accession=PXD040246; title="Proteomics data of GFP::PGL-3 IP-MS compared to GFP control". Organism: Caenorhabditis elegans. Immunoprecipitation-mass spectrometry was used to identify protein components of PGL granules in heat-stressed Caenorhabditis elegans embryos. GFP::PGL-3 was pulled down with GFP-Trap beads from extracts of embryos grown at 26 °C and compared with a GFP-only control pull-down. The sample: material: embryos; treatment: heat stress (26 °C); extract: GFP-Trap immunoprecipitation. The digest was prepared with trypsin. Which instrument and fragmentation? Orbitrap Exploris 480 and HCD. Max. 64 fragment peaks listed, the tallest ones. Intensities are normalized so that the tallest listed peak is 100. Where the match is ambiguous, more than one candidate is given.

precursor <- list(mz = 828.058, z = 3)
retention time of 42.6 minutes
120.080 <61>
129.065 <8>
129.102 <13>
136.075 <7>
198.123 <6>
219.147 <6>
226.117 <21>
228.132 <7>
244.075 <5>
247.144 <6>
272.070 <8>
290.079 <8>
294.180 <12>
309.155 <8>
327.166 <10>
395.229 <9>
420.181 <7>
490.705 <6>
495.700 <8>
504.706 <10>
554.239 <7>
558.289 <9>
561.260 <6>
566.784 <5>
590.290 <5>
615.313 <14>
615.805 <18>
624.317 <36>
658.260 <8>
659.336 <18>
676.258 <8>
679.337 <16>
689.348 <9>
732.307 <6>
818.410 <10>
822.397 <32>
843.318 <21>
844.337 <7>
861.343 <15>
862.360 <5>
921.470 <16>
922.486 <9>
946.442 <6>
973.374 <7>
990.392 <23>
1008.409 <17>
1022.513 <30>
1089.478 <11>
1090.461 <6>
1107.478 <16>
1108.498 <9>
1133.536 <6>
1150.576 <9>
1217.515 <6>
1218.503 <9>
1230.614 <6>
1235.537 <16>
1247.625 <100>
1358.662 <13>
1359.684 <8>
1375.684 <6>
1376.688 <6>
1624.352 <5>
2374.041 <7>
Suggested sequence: EC(+57.02)EKEGQFVQPQTVYTYTFK
Probability correct: 99%
PTMs: carbamidomethylation on C2
Chemical formula: C112H164N26O36S
Share of listed intensity explained: 83%
Bonds covered: 14 of 19
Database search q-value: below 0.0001
Protein match: Vitellogenin-4 (vit-4, P18947)
Location: 224-243
Order not shown by the fragments: E1-C2, E3-E5, G6-Q7, F19-K20
What each peak is: 1247.625 y10, 120.080 F immonium, 624.317 y10²⁺, 822.397 y6, 1022.513 y8, 990.392 b8-H2O, 226.117 int(QP), 843.318 b7-H2O, 659.336 y5, 615.805 y10-NH3²⁺, 1008.409 b8, 1107.478 b9, 679.337 y11-H2O²⁺, 921.470 y7, 1235.537 b10, 861.343 b7, 615.313 y10-H2O²⁺, 1358.662 y11-NH3, 129.102 y1-H2O, 294.180 y2, 327.166 int(PQT), 504.706 b8²⁺, 1150.576 y9, 558.289 y4, 1218.503 b10-NH3, 395.229 y3, 272.070 b2-H2O, 495.700 b8-H2O²⁺, 290.079 b2, 676.258 b5, 309.155 int(PQT-H2O), 554.239 b9²⁺, 228.132 int(VQ), 136.075 Y immonium, 1217.515 b10-H2O, 1133.536 y9-NH3, 219.147 int(FV-CO), 1230.614 y10-NH3, 198.123 int(QP-CO), 1376.688 y11 isotope, 247.144 int(FV), 1090.461 b9-NH3, 1375.684 y11, 566.784 y9-H2O²⁺